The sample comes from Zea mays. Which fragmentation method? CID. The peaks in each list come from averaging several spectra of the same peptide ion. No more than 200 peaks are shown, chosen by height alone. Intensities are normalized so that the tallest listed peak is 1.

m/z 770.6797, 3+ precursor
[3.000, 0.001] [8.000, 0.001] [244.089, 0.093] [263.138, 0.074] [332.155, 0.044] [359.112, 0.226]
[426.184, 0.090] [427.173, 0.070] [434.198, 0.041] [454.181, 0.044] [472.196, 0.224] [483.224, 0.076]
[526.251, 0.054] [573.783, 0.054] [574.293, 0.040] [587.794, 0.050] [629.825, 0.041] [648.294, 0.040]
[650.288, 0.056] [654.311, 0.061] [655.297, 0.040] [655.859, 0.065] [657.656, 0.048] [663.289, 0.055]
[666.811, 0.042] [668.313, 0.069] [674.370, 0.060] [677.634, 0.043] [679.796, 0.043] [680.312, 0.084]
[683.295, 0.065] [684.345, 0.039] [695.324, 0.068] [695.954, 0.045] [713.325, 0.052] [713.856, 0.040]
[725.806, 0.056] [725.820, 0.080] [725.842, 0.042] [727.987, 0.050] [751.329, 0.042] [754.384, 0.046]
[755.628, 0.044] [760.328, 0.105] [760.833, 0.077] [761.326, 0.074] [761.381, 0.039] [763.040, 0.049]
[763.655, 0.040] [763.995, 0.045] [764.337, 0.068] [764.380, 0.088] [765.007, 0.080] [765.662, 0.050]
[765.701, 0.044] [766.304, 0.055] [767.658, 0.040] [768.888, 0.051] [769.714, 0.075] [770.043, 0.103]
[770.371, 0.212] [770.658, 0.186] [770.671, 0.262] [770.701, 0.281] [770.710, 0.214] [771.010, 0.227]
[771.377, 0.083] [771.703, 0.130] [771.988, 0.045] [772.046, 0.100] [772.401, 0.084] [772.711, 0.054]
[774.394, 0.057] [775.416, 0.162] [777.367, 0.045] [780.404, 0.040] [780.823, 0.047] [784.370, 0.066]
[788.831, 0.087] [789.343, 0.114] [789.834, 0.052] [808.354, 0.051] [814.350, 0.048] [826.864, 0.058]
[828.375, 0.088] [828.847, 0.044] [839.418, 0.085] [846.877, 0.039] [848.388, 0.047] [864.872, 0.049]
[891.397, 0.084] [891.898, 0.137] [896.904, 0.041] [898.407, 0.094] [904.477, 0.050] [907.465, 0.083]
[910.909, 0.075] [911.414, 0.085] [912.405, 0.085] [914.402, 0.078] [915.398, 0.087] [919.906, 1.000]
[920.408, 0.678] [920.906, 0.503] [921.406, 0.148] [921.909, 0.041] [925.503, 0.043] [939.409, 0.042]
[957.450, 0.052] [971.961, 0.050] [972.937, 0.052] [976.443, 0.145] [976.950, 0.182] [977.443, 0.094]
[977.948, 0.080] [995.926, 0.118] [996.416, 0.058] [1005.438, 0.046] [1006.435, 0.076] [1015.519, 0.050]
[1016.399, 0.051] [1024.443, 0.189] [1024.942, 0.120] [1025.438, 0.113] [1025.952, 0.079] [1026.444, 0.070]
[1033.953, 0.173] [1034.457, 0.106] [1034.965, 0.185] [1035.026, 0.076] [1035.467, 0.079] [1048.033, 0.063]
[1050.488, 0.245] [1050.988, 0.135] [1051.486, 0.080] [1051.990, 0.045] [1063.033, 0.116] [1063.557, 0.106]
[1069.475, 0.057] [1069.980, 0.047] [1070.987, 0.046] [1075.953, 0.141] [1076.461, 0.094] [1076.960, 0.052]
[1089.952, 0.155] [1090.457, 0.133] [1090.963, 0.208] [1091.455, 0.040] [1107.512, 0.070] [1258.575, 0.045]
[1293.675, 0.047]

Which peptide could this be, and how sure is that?
GDADIGGVQNHSYYHNVYGML
Est. probability: 0.99

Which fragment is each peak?
919.91 → y16++
920.41 → y16++ iso1
920.91 → y16++ iso2
770.67 → precursor+++
771.01 → precursor+++ iso1
359.11 → b4+
472.20 → b5+
1090.96 → b20++ iso2
1024.44 → b19++
1034.97 → y18++ iso2
976.95 → y17++ iso1
1033.95 → y18++
1089.95 → b20++
921.41 → y16++ iso3
976.44 → y17++
891.90 → y15++ iso1
1090.46 → b20++ iso1
1024.94 → b19++ iso1
995.93 → b18++
1025.44 → b19++ iso2
1034.46 → y18++ iso1
977.44 → y17++ iso2
244.09 → b3+
911.41 → y16-H2O++ iso1
891.40 → y15++
765.01 → precursor-NH3+++
977.95 → y17++ iso3
1035.47 → y18++ iso3
1025.95 → b19++ iso3
914.40 → b17++
483.22 → y4+
910.91 → y16-H2O++
263.14 → y2+
683.30 → y11-H2O++
996.42 → b18++ iso1
1069.48 → y19++
713.33 → y19+++
864.87 → b16++
1069.98 → y19++ iso1
454.18 → b5-H2O+
434.20 → internal-NVYG
1091.46 → b20++ iso3